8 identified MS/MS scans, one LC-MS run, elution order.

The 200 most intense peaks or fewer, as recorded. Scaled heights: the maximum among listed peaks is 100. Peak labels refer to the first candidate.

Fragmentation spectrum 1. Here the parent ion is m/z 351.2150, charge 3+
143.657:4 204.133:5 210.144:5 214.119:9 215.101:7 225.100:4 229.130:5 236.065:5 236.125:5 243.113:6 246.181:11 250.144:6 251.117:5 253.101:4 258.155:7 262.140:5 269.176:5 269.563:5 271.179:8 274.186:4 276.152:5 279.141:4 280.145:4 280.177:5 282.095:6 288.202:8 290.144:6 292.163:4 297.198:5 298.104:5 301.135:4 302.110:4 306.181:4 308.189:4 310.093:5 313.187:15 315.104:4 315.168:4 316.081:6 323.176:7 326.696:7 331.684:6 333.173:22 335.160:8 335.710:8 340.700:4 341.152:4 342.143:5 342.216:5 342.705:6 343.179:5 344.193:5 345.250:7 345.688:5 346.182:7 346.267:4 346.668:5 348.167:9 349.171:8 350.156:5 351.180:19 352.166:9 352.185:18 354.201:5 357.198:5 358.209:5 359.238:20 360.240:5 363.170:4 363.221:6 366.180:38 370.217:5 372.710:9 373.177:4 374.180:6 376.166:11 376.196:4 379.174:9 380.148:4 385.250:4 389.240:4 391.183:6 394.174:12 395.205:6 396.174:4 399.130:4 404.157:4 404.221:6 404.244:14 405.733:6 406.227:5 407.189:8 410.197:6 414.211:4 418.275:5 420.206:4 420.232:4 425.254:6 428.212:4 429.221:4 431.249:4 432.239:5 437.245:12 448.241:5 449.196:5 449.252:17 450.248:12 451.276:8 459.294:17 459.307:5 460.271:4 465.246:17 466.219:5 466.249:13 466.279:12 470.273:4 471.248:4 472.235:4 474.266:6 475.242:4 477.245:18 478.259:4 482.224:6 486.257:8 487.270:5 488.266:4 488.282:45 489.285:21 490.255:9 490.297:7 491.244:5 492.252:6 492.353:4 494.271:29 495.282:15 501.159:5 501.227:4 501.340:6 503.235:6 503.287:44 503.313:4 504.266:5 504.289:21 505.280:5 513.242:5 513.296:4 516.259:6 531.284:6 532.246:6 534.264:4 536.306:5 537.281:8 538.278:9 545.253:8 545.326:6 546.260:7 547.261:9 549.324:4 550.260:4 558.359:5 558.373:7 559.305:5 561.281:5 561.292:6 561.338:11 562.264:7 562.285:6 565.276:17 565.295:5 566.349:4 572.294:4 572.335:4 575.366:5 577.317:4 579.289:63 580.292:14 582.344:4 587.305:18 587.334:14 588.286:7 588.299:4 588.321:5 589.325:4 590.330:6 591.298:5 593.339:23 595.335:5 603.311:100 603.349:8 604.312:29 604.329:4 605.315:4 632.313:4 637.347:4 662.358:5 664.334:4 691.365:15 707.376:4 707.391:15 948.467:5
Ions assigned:
246.181: y2 +VK
345.250: y3 +V
459.294: y4 +N
558.359: y5 +V
405.733: y7++ +DH
494.271: b4
593.339: b5 +V
707.391: b6 +N
354.201: b6++
477.245: b4-NH3
345.688: b6-NH3++
466.279: a4
Best match: KLDHVNVVK [0.90]
Molecular formula: C47H82N14O13
Precursor error: +4.4 ppm
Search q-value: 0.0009
Stretches of unproven order: K1-L2, D3-H4, V8-K9

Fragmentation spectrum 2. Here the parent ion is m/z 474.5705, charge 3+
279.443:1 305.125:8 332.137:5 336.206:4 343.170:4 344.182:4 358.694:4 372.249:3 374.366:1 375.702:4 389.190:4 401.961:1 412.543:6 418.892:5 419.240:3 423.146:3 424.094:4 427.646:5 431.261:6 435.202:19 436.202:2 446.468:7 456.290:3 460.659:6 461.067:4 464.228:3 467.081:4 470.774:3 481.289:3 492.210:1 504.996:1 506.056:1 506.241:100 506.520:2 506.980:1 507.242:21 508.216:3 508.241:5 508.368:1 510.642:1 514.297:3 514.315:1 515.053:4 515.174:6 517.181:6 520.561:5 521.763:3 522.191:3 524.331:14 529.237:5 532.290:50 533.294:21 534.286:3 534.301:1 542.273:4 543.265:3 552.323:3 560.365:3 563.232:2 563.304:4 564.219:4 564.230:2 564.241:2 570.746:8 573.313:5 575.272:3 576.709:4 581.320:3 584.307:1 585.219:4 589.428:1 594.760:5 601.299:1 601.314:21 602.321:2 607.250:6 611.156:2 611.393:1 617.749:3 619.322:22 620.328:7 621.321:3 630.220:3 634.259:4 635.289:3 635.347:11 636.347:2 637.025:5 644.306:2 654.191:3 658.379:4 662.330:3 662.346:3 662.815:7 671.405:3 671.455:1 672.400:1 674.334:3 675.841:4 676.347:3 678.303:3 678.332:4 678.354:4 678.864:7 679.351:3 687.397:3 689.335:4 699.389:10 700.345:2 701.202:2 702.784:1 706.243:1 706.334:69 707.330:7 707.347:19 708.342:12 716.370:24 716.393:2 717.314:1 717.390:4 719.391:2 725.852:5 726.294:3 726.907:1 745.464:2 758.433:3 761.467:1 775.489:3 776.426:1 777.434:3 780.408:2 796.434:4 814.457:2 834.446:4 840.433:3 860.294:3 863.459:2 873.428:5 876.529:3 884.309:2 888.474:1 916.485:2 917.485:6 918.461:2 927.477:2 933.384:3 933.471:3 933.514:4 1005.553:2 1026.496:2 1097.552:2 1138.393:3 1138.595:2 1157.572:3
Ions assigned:
435.202: y3 +MER
506.241: y4 +A
619.322: y5 +L
716.370: y6 +P
358.694: y6++
532.290: b4
706.334: b5 +C[Propionamide]
916.485: b7 +PL
601.314: y5-H2O
888.474: a7
436.202: y3 13C
507.242: y4 13C
508.241: y4 13C2
533.294: b4 13C
534.301: b4 13C2
602.321: y5-H2O 13C
620.328: y5 13C
Best match: FRLDC[Propionamide]PLAMER [0.99]
Molecular formula: C61H100N18O17S2
Precursor error: -4.1 ppm
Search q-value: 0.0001
Stretches of unproven order: F1-D4, M9-R11

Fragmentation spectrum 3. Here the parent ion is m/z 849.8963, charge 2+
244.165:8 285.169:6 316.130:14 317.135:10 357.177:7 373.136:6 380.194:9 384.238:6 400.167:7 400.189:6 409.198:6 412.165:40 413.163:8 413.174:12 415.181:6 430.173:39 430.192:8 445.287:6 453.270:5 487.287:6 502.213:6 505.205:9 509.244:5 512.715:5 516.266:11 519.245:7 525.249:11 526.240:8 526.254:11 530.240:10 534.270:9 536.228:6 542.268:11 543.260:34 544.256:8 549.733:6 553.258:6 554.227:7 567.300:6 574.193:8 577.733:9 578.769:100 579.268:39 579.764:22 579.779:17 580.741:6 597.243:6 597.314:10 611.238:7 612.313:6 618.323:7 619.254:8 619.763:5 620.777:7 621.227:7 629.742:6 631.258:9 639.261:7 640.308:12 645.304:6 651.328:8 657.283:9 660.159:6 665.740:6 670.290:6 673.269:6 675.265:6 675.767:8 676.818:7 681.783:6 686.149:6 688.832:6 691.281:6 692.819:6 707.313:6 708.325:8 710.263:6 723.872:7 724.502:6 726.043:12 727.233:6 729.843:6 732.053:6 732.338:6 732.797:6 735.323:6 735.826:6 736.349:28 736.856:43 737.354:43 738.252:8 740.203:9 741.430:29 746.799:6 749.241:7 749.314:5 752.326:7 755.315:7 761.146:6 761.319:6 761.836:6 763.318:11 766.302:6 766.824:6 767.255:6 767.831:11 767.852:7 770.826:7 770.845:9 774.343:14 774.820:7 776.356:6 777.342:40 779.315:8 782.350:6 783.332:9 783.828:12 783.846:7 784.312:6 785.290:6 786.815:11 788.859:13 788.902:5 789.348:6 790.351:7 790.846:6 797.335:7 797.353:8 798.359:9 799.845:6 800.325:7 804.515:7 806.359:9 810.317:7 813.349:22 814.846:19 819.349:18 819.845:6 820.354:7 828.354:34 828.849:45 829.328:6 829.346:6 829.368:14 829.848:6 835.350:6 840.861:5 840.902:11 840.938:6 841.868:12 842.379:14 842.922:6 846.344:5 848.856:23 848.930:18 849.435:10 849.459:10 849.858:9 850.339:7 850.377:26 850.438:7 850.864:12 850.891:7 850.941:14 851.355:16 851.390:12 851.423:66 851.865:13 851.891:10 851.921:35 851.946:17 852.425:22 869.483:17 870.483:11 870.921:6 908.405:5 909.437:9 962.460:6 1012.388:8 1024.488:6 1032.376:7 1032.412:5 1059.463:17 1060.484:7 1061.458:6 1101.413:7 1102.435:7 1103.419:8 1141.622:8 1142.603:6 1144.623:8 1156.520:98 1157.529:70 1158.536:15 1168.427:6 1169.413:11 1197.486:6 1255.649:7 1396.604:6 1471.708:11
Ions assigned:
777.342: y6
1059.463: y9 +PNA
530.240: y9++
1156.520: y10 +P
578.769: y10++
316.130: b2 +EW
430.173: b3 +N
543.260: b4 +L
640.308: b5 +P
737.354: b6 +P
776.356: y13-H2O++
412.165: b3-H2O
525.249: b4-H2O
526.240: b4-NH3
612.313: a5
840.902: prec-H2O++
380.194: int PPNA
579.268: y10++ 13C
579.764: y10++ 13C2
1157.529: y10 13C
1158.536: y10 13C2
Best match: EWNLPPNAPAC[Propionamide]MER [0.90]
Molecular formula: C73H111N21O22S2
Precursor error: +7.4 ppm
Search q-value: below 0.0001
Stretches of unproven order: E1-W2, N7-A8, P9-R14

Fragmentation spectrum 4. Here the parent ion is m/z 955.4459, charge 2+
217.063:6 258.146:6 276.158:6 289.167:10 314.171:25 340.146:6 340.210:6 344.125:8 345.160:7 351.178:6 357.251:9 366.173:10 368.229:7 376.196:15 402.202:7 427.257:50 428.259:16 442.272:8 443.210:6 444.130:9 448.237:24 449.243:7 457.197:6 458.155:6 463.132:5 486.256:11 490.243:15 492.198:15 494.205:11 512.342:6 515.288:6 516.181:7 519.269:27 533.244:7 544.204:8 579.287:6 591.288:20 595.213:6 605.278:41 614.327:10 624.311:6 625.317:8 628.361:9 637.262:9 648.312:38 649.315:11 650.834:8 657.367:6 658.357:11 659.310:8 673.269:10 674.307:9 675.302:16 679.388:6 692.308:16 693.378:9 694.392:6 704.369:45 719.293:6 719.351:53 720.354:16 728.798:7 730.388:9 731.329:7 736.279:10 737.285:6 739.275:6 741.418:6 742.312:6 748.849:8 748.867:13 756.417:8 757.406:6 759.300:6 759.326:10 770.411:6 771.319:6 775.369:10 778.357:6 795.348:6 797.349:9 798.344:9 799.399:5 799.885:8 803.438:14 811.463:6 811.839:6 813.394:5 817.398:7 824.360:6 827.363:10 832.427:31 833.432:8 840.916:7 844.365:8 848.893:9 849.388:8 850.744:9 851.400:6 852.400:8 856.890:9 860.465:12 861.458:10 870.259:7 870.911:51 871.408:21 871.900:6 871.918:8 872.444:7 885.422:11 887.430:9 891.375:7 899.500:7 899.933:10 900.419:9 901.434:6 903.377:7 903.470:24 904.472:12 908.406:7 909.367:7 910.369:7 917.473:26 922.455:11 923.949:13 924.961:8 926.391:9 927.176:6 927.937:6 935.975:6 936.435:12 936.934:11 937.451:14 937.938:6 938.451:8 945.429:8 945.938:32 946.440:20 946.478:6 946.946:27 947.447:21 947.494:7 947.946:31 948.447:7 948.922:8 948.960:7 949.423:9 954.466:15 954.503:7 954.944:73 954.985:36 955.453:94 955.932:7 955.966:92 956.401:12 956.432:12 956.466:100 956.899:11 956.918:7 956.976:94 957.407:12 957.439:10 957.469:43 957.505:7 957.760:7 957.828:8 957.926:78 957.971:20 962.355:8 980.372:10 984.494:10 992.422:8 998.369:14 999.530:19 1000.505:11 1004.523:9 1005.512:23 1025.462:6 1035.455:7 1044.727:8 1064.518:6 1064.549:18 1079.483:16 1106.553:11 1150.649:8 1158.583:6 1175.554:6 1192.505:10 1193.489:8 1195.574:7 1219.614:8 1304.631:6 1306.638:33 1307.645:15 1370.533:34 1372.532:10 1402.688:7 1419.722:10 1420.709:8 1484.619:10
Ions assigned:
276.158: y2 +EK
797.349: y6
926.391: y7 +E
1025.462: y8 +V
1370.533: y11 +DDD
742.312: y12++ +I
314.171: b3 +DVV
427.257: b4 +L
885.422: b8
984.494: b9 +V
258.146: y2-H2O
909.367: y7-NH3
428.259: b4 13C
910.369: y7-NH3 13C
Best match: DVVLIDDDVEC[Propionamide]TM[Oxidation]VEK [0.90]
Molecular formula: C79H132N18O32S2
Precursor error: +4.0 ppm
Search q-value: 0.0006
Stretches of unproven order: D1-V3, C11-V14, E15-K16

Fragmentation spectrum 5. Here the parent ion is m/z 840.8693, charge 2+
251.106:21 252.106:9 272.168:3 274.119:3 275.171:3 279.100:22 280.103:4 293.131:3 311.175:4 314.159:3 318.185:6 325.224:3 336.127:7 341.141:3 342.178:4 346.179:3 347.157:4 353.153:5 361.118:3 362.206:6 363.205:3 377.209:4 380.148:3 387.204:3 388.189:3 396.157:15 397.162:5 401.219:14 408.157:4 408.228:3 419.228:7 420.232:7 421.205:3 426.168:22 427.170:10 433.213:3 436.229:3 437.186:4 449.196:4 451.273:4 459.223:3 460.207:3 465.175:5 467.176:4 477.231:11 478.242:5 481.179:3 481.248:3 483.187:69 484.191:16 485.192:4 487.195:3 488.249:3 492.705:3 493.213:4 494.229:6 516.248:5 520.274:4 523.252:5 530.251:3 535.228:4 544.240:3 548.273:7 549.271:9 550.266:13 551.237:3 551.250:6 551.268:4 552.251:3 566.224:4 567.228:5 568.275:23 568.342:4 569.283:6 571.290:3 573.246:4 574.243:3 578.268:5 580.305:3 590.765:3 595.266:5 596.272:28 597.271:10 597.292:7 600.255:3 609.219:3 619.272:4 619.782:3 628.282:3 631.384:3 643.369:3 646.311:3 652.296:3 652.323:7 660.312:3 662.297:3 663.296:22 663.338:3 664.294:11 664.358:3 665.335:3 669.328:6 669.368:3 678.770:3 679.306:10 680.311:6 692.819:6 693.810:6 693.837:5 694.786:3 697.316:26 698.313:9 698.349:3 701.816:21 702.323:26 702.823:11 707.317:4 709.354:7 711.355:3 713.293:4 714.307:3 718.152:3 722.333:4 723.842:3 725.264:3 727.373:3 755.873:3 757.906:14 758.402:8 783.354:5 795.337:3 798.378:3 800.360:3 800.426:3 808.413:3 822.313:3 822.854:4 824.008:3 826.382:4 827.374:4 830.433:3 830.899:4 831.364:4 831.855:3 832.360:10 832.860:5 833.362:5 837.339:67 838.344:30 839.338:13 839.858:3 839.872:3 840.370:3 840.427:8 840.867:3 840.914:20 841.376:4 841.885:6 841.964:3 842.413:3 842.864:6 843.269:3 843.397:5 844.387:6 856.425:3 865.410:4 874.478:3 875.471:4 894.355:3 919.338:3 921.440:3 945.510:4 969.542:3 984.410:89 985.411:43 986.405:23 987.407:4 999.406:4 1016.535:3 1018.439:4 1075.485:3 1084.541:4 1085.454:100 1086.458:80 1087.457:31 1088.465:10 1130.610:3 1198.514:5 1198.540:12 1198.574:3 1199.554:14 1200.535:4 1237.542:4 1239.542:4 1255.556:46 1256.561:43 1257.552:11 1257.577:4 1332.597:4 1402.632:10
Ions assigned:
275.171: y2 +QK
362.206: y3 +S
477.231: y4 +D
548.273: y5 +A
663.296: y6 +D
837.339: y7 +C[Propionamide]
984.410: y8 +F
492.705: y8++
1085.454: y9 +T
1198.540: y10 +L
1255.556: y11 +G
628.282: y11++
1402.632: y12 +F
701.816: y12++
783.354: y13++ +Y
279.100: b2 +DY
426.168: b3 +F
483.187: b4 +G
596.272: b5 +L
697.316: b6 +T
844.387: b7 +F
1018.439: b8 +C[Propionamide]
459.223: y4-H2O
460.207: y4-NH3
530.251: y5-H2O
590.765: y10-H2O++
1237.542: y11-H2O
619.272: y11-H2O++
619.782: y11-NH3++
692.819: y12-H2O++
408.157: b3-H2O
465.175: b4-H2O
578.268: b5-H2O
679.306: b6-H2O
826.382: b7-H2O
251.106: a2
568.275: a5
669.328: a6
831.855: prec-H2O++
832.360: prec-NH3++
840.867: prec++
361.118: int C[Propionamide]DA
419.228: int FGLT
481.248: int YFGL
280.103: b2 13C
427.170: b3 13C
484.191: b4 13C
485.192: b4 13C2
569.283: a5 13C
597.271: b5 13C
664.294: y6 13C
680.311: b6-H2O 13C
698.313: b6 13C
702.323: y12++ 13C
702.823: y12++ 13C2
832.860: prec-NH3++ 13C
833.362: prec-NH3++ 13C2
838.344: y7 13C
841.376: prec++ 13C
841.885: prec++ 13C2
985.411: y8 13C
1086.458: y9 13C
1087.457: y9 13C2
1088.465: y9 13C3
1199.554: y10 13C
1256.561: y11 13C
Best match: DYFGLTFC[Propionamide]DADSQK [0.99]
Molecular formula: C74H105N17O26S
Precursor error: +6.1 ppm
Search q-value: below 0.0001
Stretches of unproven order: Q13-K14

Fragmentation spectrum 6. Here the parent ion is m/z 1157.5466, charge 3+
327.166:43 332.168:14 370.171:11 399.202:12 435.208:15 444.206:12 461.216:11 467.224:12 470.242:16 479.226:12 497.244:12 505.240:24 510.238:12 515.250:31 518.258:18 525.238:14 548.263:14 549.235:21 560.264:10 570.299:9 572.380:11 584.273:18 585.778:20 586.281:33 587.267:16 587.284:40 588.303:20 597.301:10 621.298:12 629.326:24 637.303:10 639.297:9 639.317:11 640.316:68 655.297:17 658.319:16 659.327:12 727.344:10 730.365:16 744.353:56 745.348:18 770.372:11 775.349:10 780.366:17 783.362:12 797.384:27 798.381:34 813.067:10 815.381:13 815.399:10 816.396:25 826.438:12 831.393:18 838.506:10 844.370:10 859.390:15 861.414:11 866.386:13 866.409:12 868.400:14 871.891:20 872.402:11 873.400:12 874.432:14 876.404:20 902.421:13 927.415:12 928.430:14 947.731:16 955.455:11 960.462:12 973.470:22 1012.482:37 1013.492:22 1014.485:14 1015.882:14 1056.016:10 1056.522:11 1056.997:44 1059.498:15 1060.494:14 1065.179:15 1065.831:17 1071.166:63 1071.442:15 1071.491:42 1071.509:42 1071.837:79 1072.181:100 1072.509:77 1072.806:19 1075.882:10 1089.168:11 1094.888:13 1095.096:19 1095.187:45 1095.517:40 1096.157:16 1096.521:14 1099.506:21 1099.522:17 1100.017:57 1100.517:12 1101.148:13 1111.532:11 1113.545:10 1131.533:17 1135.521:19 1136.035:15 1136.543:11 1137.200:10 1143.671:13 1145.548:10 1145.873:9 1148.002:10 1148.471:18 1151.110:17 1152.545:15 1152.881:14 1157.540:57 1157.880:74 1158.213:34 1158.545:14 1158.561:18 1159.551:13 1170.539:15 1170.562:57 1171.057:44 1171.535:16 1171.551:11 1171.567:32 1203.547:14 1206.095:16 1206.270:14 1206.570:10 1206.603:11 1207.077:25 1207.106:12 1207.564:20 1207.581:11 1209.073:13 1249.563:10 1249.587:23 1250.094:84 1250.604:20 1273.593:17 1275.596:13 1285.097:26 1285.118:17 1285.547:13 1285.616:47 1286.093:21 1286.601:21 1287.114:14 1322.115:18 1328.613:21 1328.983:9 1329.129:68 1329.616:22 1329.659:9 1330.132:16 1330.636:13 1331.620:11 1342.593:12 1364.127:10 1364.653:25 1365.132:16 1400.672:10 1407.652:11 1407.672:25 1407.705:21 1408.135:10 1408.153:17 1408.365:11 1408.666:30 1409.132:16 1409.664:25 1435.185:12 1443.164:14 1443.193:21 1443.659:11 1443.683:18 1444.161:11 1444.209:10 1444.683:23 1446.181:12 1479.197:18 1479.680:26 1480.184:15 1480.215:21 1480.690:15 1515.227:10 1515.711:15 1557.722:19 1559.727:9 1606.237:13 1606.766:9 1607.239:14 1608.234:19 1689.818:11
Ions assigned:
928.430: y17++
1012.482: y19++ +PA
1056.016: y20++ +S
1099.522: y21++ +S
1170.562: y23++ +AA
1206.095: y24++ +A
1249.587: y25++ +S
1285.118: y26++ +A
1328.613: y27++ +S
1364.127: y28++ +A
1407.672: y29++ +S
1443.193: y30++ +A
1557.722: y33++ +SAA
1606.237: y34++ +P
444.206: b5
515.250: b6 +A
586.281: b7 +A
744.353: b9 +AS
815.381: b10 +A
902.421: b11 +S
973.470: b12 +A
1131.533: b14 +SA
1273.593: b16 +AA
798.381: y13-H2O++
497.244: b6-H2O
639.317: b8-H2O
797.384: b10-H2O
955.455: b12-H2O
874.432: a11
1157.540: prec+++
327.166: int APSA
1056.522: y20++ 13C
1157.880: prec+++ 13C
1158.213: prec+++ 13C2
1158.545: prec+++ 13C3
1171.057: y23++ 13C
1171.551: y23++ 13C2
1171.567: y23++ 13C2
1206.603: y24++ 13C
1207.106: y24++ 13C2
1285.616: y26++ 13C
1443.683: y30++ 13C
Best match: STAPSAAASASASAAASSPAGGGAEALELLEHC[Propionamide]GVC[Propionamide]R [0.90]
Molecular formula: C141H232N44O54S2
Precursor error: -0.6 ppm
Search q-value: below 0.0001
Stretches of unproven order: S1-A3, P19-A20, G21-R37

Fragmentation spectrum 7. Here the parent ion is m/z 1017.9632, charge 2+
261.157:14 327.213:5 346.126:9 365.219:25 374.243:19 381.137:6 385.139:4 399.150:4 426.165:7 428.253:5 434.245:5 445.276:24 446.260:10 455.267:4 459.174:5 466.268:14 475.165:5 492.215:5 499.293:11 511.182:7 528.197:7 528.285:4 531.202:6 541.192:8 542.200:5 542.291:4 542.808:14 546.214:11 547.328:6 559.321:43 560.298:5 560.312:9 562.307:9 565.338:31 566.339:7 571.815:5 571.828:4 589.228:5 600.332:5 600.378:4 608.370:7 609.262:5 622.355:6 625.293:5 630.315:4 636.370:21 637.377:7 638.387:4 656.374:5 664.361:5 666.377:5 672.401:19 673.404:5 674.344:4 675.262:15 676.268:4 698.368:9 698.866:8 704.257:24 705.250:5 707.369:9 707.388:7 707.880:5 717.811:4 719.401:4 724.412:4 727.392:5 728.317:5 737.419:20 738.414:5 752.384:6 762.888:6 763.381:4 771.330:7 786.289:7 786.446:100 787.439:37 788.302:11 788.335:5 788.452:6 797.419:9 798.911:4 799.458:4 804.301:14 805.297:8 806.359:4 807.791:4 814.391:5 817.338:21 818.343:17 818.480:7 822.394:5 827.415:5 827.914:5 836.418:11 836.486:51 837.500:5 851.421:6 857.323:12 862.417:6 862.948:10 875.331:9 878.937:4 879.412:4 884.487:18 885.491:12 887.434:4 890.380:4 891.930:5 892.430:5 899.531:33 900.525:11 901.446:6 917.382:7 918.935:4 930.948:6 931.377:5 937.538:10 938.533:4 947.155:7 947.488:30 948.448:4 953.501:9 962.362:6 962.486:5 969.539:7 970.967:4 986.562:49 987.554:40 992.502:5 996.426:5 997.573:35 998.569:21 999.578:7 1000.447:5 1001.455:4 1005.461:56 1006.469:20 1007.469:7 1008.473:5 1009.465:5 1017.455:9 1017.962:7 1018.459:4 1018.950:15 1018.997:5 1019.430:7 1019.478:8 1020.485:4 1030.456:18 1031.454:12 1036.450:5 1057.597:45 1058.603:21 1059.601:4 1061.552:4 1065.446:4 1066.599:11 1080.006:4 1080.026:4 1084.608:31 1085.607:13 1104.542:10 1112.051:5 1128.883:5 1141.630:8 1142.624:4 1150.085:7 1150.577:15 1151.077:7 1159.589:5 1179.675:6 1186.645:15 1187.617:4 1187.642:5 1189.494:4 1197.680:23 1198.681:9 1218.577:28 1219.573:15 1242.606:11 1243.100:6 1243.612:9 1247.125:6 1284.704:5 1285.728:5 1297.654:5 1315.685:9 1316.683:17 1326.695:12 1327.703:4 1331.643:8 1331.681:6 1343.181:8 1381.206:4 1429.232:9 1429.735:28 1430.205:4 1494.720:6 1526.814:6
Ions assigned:
446.260: y4
560.298: y5 +N
948.448: y8 +SWD
1005.461: y9 +G
1104.542: y10 +V
1218.577: y11 +N
1331.643: y12 +I
1494.720: y13 +Y
426.165: b3 +DYF
541.192: b4 +D
704.257: b5 +Y
817.338: b6 +I
931.377: b7 +N
1030.456: b8 +V
428.253: y4-H2O
542.291: y5-H2O
1017.962: prec++
542.200: b4 13C
818.343: b6 13C
1006.469: y9 13C
1007.469: y9 13C2
1008.473: y9 13C3
1018.459: prec++ 13C
1031.454: b8 13C
1219.573: y11 13C
Best match: DYFDYINVGSWDNGELK [0.90]
Molecular formula: C93H127N21O31
Precursor error: +5.5 ppm
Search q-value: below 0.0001
Stretches of unproven order: D1-F3, S10-D12, G14-K17

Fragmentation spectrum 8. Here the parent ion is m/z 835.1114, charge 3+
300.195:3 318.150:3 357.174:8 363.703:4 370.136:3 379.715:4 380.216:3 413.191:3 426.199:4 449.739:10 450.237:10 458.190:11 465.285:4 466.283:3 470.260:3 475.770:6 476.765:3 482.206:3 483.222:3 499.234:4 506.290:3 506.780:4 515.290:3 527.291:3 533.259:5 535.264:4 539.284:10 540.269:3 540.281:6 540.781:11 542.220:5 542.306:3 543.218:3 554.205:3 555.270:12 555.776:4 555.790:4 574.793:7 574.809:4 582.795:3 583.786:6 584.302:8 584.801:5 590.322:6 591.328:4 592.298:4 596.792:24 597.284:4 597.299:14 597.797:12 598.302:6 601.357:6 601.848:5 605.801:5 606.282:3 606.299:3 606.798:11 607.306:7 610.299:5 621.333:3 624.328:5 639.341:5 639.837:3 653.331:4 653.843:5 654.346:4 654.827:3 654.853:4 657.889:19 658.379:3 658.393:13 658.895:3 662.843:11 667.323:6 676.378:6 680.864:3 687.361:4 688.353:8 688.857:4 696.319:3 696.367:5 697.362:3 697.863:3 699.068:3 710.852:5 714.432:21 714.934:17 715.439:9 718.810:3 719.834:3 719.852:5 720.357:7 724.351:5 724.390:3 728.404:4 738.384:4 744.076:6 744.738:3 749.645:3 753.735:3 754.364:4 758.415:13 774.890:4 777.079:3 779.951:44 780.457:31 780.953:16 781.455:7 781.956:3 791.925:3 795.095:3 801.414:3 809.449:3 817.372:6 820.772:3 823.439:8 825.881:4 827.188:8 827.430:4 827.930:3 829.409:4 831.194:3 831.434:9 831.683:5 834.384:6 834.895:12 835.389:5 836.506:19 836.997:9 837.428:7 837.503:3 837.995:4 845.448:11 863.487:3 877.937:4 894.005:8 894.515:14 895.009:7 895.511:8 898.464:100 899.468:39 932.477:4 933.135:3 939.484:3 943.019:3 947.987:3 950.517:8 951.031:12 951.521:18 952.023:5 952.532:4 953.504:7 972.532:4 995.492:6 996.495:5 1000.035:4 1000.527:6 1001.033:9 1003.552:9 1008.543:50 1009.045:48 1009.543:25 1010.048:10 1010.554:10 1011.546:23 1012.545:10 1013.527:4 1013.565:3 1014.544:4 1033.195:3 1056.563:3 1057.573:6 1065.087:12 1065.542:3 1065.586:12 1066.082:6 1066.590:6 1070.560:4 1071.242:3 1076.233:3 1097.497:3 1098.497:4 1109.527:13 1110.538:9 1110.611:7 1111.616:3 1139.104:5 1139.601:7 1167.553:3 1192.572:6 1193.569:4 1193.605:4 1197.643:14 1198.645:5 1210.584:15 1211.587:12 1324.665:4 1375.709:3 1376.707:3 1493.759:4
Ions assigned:
687.361: y6
801.414: y7 +N
898.464: y8 +P
449.739: y8++
1011.546: y9 +I
1110.611: y10 +V
1197.643: y11 +S
499.234: b4
667.323: b6 +PA
724.351: b7 +G
837.428: b8 +I
950.517: b9 +I
1065.542: b10 +D
1193.605: b11 +Q
590.322: y11-H2O++
482.206: b4-NH3
1375.709: b13-H2O
470.260: int IIDQ
542.220: int PNSNE
610.299: int PC[Propionamide]PAGI
450.237: y8++ 13C
543.218: int PNSNE 13C
899.468: y8 13C
1012.545: y9 13C
1111.616: y10 13C
1198.645: y11 13C
1376.707: b13-H2O 13C
Best match: LNPC[Propionamide]PAGIIDQLSVIPNSNEPLK [0.99]
Molecular formula: C110H183N29O35S
Precursor error: -1.1 ppm
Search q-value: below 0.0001
Stretches of unproven order: L1-C4, P5-A6, S18-K23

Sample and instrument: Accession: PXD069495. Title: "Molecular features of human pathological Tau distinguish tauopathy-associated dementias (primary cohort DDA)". Source organism: Homo sapiens. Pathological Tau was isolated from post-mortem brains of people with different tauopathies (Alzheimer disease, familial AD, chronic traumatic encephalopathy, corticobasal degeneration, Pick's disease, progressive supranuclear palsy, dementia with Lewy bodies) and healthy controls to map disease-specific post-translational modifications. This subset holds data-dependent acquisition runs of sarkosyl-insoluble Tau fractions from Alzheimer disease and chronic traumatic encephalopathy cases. Cortex homogenised, sarkosyl-insoluble fraction isolated by ultracentrifugation, FASP trypsin digestion with acrylamide alkylation, C18 desalting; nanoElute C18 90 min gradient on timsTOF Pro in DDA-PASEF mode. Sample conditions: material: cerebral cortex; clinical group: chronic traumatic encephalopathy; extract: sarkosyl-insoluble fraction. The enzyme used for digestion was trypsin. MS instrument: timsTOF Pro.